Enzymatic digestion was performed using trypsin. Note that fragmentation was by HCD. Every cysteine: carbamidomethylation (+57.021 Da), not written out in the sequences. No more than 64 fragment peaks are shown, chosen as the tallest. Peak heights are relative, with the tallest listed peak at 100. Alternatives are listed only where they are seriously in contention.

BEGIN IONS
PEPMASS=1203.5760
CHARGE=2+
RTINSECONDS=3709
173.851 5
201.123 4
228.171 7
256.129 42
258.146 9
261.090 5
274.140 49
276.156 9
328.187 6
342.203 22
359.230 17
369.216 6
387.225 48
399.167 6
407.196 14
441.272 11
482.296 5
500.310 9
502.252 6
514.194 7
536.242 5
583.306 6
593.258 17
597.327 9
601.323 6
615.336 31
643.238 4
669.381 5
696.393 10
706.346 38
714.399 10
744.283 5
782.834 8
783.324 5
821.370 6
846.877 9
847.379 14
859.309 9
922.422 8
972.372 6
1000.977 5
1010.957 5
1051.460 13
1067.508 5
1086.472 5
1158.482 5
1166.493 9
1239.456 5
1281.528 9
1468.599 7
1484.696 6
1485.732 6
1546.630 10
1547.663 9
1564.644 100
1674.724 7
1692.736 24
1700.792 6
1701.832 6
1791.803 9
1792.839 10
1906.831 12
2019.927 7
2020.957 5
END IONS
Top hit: SSVILDVKPWDDETDLGEMEK
Posterior probability: 99%
Mods: none | Elemental formula: C104H164N24O39S | Theoretical neutral mass: 2405.1308 Da | Precursor error: +2.8 ppm | Share of listed intensity explained: 83% | Backbone bonds with an ion: 16 of 20 | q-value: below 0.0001
Labelled peaks: 276.156 -> y2, 407.196 -> y3, 536.242 -> y4, 593.258 -> y5, 706.346 -> y6, 821.370 -> y7, 922.422 -> y8, 1051.460 -> y9, 1166.493 -> y10, 1281.528 -> y11, 1564.644 -> y13, 782.834 -> y13^2, 1692.736 -> y14, 846.877 -> y14^2, 1791.803 -> y15, 1906.831 -> y16, 2019.927 -> y17, 274.140 -> b3, 387.225 -> b4, 500.310 -> b5, 615.336 -> b6, 714.399 -> b7, 1700.792 -> b15, 258.146 -> y2-18, 1546.630 -> y13-18, 1674.724 -> y14-18, 256.129 -> b3-18, 369.216 -> b4-18, 482.296 -> b5-18, 597.327 -> b6-18, 696.393 -> b7-18, 359.230 -> a4, 228.171 -> internal-VK, 261.090 -> internal-EM, 328.187 -> internal-LDV, 342.203 -> internal-ILD, 399.167 -> internal-PWD, 441.272 -> internal-VILD, 514.194 -> internal-PWDD, 643.238 -> internal-PWDDE, 744.283 -> internal-PWDDET, 847.379 -> y14^2 M+1